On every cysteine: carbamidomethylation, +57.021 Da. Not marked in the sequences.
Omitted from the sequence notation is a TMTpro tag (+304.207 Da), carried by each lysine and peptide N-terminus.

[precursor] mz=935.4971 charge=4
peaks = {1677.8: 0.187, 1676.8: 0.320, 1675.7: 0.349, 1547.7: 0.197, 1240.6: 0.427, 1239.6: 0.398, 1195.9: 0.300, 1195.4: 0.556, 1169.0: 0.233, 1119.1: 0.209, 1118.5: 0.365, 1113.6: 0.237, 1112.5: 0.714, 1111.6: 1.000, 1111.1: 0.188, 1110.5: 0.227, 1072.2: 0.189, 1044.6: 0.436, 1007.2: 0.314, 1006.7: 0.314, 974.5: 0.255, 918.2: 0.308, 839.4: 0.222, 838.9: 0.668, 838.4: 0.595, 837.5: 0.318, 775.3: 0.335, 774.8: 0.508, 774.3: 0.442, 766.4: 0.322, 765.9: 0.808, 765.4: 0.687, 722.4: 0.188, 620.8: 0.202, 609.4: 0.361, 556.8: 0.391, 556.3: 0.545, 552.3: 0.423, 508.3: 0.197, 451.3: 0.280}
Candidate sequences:
* VAQLEEQCQEPCKDTVQIHDITGK: 0.90
PTMs: only the fixed ones
Formula: C141[13C]21H267N37[15N]6O52S2
Monoisotopic mass: 3737.9538 Da
Observed mass: 3737.959 Da
Ion assignments: 451.3 is y1; 508.3 is y2; 609.4 is y3; 722.4 is y4; 837.5 is y5; 974.5 is y6 or b6; 1006.7 is b20^3; 1044.6 is b21^3; 1110.5 is y14^2; 1239.6 is y16^2

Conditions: The sample derives from Macaca mulatta. The proteins were cleaved with trypsin. Instrument used: Orbitrap Fusion. Fragments were measured at unit resolution, so match them within 0.5 m/z.